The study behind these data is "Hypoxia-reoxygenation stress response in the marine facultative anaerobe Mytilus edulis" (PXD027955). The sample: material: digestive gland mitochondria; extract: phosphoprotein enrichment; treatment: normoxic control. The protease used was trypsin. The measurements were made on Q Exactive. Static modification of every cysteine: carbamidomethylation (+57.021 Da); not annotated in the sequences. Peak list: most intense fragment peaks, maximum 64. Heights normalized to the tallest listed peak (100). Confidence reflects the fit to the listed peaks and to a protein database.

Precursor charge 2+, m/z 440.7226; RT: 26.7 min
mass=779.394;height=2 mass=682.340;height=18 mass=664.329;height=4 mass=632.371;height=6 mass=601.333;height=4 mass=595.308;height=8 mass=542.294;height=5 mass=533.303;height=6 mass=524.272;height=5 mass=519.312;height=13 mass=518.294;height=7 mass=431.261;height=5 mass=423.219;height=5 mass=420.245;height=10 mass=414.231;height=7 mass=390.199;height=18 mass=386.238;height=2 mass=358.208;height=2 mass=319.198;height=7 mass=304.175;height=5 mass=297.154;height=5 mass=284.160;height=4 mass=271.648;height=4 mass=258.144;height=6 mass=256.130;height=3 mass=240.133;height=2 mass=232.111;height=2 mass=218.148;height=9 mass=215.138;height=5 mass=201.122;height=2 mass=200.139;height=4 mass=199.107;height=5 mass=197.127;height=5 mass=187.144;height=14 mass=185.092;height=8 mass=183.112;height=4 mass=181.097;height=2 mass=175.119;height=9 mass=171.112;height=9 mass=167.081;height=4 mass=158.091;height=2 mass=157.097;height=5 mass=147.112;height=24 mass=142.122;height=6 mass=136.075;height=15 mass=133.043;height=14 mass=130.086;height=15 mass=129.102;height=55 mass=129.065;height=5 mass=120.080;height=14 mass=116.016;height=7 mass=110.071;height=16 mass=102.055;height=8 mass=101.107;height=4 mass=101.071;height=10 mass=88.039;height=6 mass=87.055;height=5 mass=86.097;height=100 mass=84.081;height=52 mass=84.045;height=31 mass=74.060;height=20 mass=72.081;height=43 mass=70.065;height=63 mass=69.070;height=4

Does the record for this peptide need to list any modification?
Nope.

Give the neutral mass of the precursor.
By the relation M = (m/z − 1.00728) × 2, M is 879.431 Da.

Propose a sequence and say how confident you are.
TPSATFEK
Est. probability: 99%

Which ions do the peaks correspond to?
70.07 immonium P; 74.06 a1; 84.05 immonium E-H2O; 84.08 immonium K-NH3; 101.11 immonium K; 102.06 immonium E; 120.08 immonium F; 129.10 y1-H2O; 130.09 y1-NH3; 147.11 y1; 171.11 a2; 181.10 b2-H2O; 199.11 b2; 256.13 internal-PSA; 258.14 a3; 390.20 y7 2+; 423.22 y3; 524.27 y4; 595.31 y5; 664.33 y6-H2O; 682.34 y6; 779.39 y7

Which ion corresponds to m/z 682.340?
m/z 682.340 is y6: the last 6 residues (SATFEK), charge 1+.

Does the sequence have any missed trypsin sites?
No, none.